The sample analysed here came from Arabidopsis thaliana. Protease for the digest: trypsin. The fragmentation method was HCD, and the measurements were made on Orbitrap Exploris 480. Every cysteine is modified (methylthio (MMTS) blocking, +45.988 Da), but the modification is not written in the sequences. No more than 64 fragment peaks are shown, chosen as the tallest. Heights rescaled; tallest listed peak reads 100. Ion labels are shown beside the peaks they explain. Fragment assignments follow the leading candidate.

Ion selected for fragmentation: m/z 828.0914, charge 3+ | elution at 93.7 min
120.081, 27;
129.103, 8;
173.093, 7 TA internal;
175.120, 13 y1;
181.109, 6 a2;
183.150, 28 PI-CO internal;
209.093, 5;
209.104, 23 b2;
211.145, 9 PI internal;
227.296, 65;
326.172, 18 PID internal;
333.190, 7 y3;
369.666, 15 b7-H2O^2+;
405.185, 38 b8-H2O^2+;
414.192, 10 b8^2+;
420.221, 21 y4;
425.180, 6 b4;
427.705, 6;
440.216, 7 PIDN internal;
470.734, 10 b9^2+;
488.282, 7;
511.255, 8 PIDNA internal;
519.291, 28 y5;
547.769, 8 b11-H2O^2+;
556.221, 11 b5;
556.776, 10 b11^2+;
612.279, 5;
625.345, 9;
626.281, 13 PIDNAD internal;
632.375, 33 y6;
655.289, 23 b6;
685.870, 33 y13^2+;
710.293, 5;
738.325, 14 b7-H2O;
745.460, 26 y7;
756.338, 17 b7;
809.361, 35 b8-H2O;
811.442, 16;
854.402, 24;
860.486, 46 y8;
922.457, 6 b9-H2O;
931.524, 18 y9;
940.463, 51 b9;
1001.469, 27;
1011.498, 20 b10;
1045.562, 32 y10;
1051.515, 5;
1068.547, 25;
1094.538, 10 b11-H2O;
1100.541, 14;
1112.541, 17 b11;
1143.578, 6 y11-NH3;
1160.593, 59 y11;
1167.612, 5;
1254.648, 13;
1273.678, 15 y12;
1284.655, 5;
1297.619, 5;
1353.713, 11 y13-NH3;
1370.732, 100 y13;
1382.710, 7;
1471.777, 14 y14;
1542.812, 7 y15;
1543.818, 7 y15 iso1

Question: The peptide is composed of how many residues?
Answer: 24 residues long.

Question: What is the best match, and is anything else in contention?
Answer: AHTDMVTAIATPIDNADIIVSASR, 0.99

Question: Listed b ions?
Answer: b2, b4, b5, b6, b7, b8, b9, b10 and b11.

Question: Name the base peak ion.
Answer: The peak at m/z 1370.732 is the ion y13, which here means the last 13 residues (PIDNADIIVSASR), charge 1+.